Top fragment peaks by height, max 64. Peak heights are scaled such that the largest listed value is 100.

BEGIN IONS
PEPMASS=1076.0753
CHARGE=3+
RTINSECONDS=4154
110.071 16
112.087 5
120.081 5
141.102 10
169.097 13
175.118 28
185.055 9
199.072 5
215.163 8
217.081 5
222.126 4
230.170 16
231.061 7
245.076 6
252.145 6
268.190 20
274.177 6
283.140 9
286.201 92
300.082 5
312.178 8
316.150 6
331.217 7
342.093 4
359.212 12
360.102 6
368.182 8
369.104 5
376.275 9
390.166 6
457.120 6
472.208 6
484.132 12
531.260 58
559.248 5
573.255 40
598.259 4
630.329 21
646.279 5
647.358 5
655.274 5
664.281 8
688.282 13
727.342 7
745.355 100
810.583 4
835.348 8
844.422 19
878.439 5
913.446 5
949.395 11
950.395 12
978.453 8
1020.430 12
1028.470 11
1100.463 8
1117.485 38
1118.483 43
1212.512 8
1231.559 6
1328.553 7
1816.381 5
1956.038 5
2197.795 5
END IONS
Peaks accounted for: 745.355 [b5], 531.260 [b3], 1118.483 [y9 M+1], 573.255 [y4], 1117.485 [y9], 175.118 [y1], 630.329 [b4], 844.422 [b6], 110.071 [immonium H], 230.170 [whole tag], 688.282 [y5], 169.097 [int PA], 359.212 [b1], 1020.430 [y8], 950.395 [y7 M+1], 949.395 [y7], 1028.470 [b8-H3PO4], 141.102 [int PA-CO], 283.140 [int PAN], 835.348 [y6], 1100.463 [y9-NH3], 312.178 [y2], 727.342 [b5-H2O], 231.061 [int DD], 331.217 [a1], 245.076 [int DE], 360.102 [int DDE], 472.208 [y3], 913.446 [b7-H3PO4], 217.081 [int DT], 112.087 [immonium R-NH3], 646.279 [int PANFDT], 559.248 [y9++], 120.081 [immonium F], 199.072 [int DT-H2O], 342.093 [int DDE-H2O]
Candidate: (tmt)-EGDVDVS(ph)DS(ph)DDEDDNLPANFDTC(cam)HR
Reliability: 99%
Formula: C120[13C]4H187N34[15N]O60P2S
Theoretical neutral mass: 3225.1958 Da
Precursor mass error: +2.6 ppm
Taxon: Homo sapiens
Order not shown by the fragments: G2-D3, S7-L16

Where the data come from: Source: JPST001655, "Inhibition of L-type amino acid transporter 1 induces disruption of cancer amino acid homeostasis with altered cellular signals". The material is from Homo sapiens. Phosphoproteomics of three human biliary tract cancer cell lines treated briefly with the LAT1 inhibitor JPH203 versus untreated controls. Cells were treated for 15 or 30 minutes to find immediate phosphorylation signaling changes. Experimental condition: material: biliary tract cancer cells; strain: KKU-100; time: 15 min; extract: Fe(III)-IMAC phosphopeptide enrichment. Proteolytic enzyme: trypsin. Instrument of acquisition: Q Exactive.